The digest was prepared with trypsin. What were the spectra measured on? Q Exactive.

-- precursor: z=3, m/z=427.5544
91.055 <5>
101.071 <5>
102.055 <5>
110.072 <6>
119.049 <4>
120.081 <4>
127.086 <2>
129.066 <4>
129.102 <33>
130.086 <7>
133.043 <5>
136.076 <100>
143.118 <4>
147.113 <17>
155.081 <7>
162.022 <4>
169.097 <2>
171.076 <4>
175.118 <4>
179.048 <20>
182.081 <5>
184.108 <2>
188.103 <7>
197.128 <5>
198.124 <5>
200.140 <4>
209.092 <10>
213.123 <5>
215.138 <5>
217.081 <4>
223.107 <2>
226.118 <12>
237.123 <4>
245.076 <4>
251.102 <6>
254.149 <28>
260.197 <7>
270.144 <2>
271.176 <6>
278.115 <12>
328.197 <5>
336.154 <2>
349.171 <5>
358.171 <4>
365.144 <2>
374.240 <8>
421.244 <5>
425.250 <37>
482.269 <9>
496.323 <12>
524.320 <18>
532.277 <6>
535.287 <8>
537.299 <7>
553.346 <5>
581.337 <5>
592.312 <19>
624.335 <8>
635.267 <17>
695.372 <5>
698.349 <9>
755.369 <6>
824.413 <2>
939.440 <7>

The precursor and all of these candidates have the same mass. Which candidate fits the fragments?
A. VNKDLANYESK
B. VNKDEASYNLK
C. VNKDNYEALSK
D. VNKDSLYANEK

Best fit: B
Matched ions (b and y): 3 for A, 8 for B, 3 for C and 3 for D.

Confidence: 99%
Fragment annotation:
m/z 102.055: E immonium
m/z 129.102: y1-H2O
m/z 130.086: y1-NH3
m/z 136.076: Y immonium
m/z 147.113: y1
m/z 260.197: y2
m/z 358.171: int. NKD
m/z 365.144: int. SYN
m/z 374.240: y3
m/z 537.299: y4
m/z 624.335: y5
m/z 695.372: y6
m/z 824.413: y7
m/z 939.440: y8